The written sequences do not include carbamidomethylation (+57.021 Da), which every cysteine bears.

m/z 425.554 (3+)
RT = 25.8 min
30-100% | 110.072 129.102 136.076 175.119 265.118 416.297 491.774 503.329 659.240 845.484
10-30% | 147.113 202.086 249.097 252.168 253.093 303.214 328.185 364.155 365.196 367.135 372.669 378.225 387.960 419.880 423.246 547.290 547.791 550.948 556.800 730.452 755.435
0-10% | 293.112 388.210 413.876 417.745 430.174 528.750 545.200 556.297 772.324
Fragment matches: 175.119 is y1, 303.214 is y2, 416.297 is y3, 503.329 is y4, 252.168 is y4++, 730.452 is y6, 845.484 is y7, 423.246 is y7++, 491.774 is y8++, 328.185 is y8+++, 556.297 is y9++, 293.112 is b2, 430.174 is b3, 545.200 is b4, 659.240 is b5, 772.324 is b6, 547.290 is y9-H2O++, 265.118 is a2, 419.880 is parent-NH3+++, 253.093 is HD internal, 367.135 is HDN internal, 110.072 is Imm-H, 136.076 is Imm-Y, 556.800 is y9++ isotope
Interpretation: YEHDNISLKR
Reliability: 0.99
Monoisotopic mass: 1273.6415 Da | Cleavages seen: 9 of 9

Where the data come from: The sample was obtained from Homo sapiens. Fragmented using HCD.